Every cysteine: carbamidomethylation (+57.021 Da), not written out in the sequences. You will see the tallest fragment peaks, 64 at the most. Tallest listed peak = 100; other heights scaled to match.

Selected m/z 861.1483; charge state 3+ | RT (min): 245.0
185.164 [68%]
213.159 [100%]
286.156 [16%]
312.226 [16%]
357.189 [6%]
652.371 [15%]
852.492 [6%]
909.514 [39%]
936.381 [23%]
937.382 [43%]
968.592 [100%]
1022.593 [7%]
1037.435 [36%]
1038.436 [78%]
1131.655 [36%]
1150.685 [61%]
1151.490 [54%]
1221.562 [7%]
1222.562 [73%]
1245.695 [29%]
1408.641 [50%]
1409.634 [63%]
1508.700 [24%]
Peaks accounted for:
  968.592 y8
  1131.655 y9
  1245.695 y10
  652.371 b6
  852.492 b8
  909.514 b9
  1022.593 b10
Putative peptide: REPLGVTVGIGAWNYPIQIALWK
Chance of being right: 0.90
Modified residues: none
Formula: C123H189N31O30
Calculated monoisotopic mass: 2580.4217 Da
Cleavages seen: 7 of 22
Likely also present: LVVWALTWEEAMDR (2+, m/z 859.93): b2 213.159, b3 312.226, y7 936.381, y8 1037.435, y10 1221.562

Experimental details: The material is from Pseudomonas putida KT2440. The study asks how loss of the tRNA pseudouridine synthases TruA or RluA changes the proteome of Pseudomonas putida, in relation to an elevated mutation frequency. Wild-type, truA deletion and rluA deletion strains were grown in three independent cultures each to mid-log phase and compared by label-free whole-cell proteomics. Sample conditions: strain: PaW85 (KT2440 isogenic); material: whole cells; genotype: truA deletion; medium: M9 glucose + casamino acids; time: mid-log phase. enzyme=trypsin. Instrument used: LTQ Orbitrap XL.